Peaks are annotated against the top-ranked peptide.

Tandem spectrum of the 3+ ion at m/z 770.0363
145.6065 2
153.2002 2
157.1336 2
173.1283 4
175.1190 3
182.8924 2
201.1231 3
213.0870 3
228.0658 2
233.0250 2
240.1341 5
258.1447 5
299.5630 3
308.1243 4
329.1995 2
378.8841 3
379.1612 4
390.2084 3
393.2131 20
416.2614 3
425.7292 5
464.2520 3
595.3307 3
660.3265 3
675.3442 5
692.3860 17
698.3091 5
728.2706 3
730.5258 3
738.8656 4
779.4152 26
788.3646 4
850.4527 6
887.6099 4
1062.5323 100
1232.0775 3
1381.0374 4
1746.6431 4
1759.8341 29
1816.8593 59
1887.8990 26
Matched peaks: 175.1190 [y1], 416.2614 [y4], 779.4152 [y7], 390.2084 [y7++], 850.4527 [y8], 425.7292 [y8++], 1062.5323 [y10], 738.8656 [y14++], 1759.8341 [y17], 1816.8593 [y18], 1887.8990 [y19], 201.1231 [b2], 258.1447 [b3], 240.1341 [b3-H2O], 173.1283 [a2], 213.0870 [internal-PD], 308.1243 [internal-SGY], 379.1612 [internal-SGYA]
Peptide: LSGYAGPADGTQQPDAPEHAVAR
Confidence: almost certain, 99%
PTMs: none
Elemental formula: C98H150N30O35
Explained intensity: 74%
Backbone bonds with an ion: 11 of 22
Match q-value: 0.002
From protein: DNA polymerase subunit gamma-2 (Polg2, Q9QZM2)
Measured neutral mass: 2307.087 Da
Cleavage: one end was not made by the enzyme
Stretches of unproven order: L1-S2, P7-D9, G10-Q13, P14-D15, P17-H19, A20-A22

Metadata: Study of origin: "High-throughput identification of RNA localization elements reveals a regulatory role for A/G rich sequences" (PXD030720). Species of origin: Mus musculus. Conditions of this sample: material: RNA pull-down eluate from differentiated neuronal cell lysate; extract: desthiobiotinylated RNA affinity purification. Proteolysis was carried out with trypsin. Instrument = Q Exactive HF. Charge deconvolution was applied to those fragments whose charge was readable.